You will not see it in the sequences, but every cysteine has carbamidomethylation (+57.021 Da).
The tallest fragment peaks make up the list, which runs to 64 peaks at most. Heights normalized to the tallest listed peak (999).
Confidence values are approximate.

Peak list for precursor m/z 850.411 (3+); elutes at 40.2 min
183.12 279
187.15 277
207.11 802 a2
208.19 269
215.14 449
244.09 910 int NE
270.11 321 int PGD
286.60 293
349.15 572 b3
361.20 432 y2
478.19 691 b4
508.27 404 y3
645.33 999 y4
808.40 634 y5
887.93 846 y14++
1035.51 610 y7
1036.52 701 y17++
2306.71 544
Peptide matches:
1) SFNEIPSPGDNGWLNLYHFWR - high
Molecular formula: C120H161N31O32
Calculated mass: 2548.1924 Da
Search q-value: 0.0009
Protein match: Cholesterol side-chain cleavage enzyme, mitochondrial (Cyp11a1, Q9QZ82)
Location: 44-64
Protein's organism: Mus musculus
Residues the ladder does not order: S1-N3, I5-S7, P8-L14, N15-L16, W20-R21

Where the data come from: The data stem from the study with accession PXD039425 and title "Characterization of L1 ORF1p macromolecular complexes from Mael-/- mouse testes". Species: Mus musculus. The digest was prepared with trypsin. Precursors were fragmented using HCD; instrument: Q Exactive.